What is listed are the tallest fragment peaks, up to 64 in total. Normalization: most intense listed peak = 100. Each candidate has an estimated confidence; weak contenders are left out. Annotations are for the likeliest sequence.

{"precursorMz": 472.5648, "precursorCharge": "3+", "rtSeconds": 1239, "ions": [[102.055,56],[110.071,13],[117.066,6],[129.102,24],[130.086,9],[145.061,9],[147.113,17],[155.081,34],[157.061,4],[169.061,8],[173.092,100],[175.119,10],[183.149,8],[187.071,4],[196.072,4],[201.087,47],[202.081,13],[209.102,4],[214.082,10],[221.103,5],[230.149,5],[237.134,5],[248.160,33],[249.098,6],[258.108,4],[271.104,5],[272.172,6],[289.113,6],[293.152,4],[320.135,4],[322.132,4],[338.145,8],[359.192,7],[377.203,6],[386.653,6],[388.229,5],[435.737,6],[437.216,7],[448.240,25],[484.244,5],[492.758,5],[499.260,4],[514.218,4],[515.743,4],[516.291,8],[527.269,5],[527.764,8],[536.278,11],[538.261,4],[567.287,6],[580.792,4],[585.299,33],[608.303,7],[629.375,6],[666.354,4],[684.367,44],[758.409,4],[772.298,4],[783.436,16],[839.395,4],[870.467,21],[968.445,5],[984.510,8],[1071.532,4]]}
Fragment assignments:
| m/z | ion |
|---|---|
| 147.113 | y1 +K |
| 248.160 | y2 +T |
| 377.203 | y3 +E |
| 448.240 | y4 +A |
| 585.299 | y5 +H |
| 293.152 | y5^2+ |
| 684.367 | y6 +V |
| 783.436 | y7 +V |
| 870.467 | y8 +S |
| 435.737 | y8^2+ |
| 984.510 | y9 +N |
| 492.758 | y9^2+ |
| 536.278 | y10^2+ +S |
| 608.303 | y12^2+ +GS |
| 201.087 | b2 +AE |
| 258.108 | b3 +G |
| 968.445 | b10 |
| 129.102 | y1-H2O |
| 130.086 | y1-NH3 |
| 230.149 | y2-H2O |
| 359.192 | y3-H2O |
| 567.287 | y5-H2O |
| 666.354 | y6-H2O |
| 484.244 | y9-NH3^2+ |
| 527.269 | y10-H2O^2+ |
| 527.764 | y10-NH3^2+ |
| 173.092 | a2 |
| 117.066 | GS-CO internal |
| 145.061 | GS internal |
| 169.061 | EG-H2O internal |
| 187.071 | EG internal |
| 202.081 | SN internal |
| 209.102 | HA internal |
| 237.134 | VH internal |
| 271.104 | SSN-H2O internal |
| 289.113 | SSN internal |
| 320.135 | HAE-H2O internal |
| 338.145 | HAE internal |
| 437.216 | VHAE internal |
| 102.055 | Imm-E |
| 110.071 | Imm-H |
Peptide candidates:
1) AEGSSNSVVHAETK | very strong, 99%
Modified residues: none
Formula: C57H94N18O24
Error: +2.6 ppm
Bond coverage: 12 of 13
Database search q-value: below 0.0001
Observed mass: 1414.673 Da
Order taken from the database: A1-E2

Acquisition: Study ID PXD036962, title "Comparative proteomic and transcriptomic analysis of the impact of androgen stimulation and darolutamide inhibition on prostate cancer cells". organism=Homo sapiens. Experimental condition: strain: VCaP; material: prostate cancer cell line. enzyme=trypsin. The mass spectrometer used was Q Exactive Plus, with HCD as the fragmentation method.